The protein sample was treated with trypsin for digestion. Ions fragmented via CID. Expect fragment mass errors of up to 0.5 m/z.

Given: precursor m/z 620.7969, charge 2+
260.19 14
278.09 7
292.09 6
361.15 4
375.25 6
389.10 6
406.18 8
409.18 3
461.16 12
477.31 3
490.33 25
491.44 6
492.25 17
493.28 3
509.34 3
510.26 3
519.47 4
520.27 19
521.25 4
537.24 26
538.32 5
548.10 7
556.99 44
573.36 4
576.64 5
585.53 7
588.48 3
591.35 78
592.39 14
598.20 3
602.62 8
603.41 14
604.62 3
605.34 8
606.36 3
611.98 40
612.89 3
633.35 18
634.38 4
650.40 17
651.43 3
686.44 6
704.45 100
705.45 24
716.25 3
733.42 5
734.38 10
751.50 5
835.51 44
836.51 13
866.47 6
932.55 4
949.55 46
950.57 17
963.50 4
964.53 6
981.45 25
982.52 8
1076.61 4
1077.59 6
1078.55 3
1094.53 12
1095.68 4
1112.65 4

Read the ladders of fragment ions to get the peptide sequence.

Neutral precursor mass: 1239.579 Da, from m/z 620.7969 at charge 2+.

y-ion ladder, read starting at the C-terminus, from H2O plus a proton (19.018):
y2 260.19: +241.17 = a gap that could be K/Q + L/I
y3 375.25: +115.06 = D
y4 490.33: +115.08 = D
y5 591.35: +101.02 = T
y6 704.45: +113.10 = L/I
y7 835.51: +131.06 = M
y8 949.55: +114.04 = N
y9 1112.65: +163.10 = Y
Final y -> MH+: 127.94 = a gap that could be K/Q, or A + G

b ladder, starting at 1.007 for a proton, read from the N-terminus:
b ion 292.09: +291.08 = a gap that could be K/Q + Y
b ion 406.18: +114.09 = N
b ion 537.24: +131.06 = M
b ion 650.40: +113.16 = L/I
b ion 751.50: +101.10 = T
b ion 866.47: +114.97 = D
b ion 981.45: +114.98 = D
b ion 1094.53: +113.08 = L/I
MH+ less water exceeds the last b ion by 128.05, corresponding to K/Q

Combined: <127.94>YNMLTDDL(K/Q). These steps give only the mass of each gap. Any L could be I.

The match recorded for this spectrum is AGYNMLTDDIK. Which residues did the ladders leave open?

- AG: calculated 128.059, observed 127.94
Peptide mass: 1239.581 Da (calculated).

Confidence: 99%
Annotated peaks: y2 = 260.19, y3 = 375.25, y4 = 490.33, y5 = 591.35, y6 = 704.45, y7 = 835.51, y8 = 949.55, y9 = 1112.65, y9^2+ = 556.99, b3 = 292.09, b4 = 406.18, b5 = 537.24, b6 = 650.40, b7 = 751.50, b8 = 866.47, b9 = 981.45, b10 = 1094.53, y5-H2O = 573.36, y6-H2O = 686.44, y8-NH3 = 932.55, b4-NH3 = 389.10, b5-NH3 = 520.27, b6-NH3 = 633.35, b7-H2O = 733.42, b7-NH3 = 734.38, b9-H2O = 963.50, b10-H2O = 1076.61, b10-NH3 = 1077.59, p-H2O^2+ = 611.98, y4 iso1 = 491.44, b5-NH3 iso1 = 521.25, b5 iso1 = 538.32, y5 iso1 = 592.39, b6-NH3 iso1 = 634.38, b6 iso1 = 651.43, y6 iso1 = 705.45, y7 iso1 = 836.51, y8 iso1 = 950.57, b9 iso1 = 982.52, b10-NH3 iso1 = 1078.55, b10 iso1 = 1095.68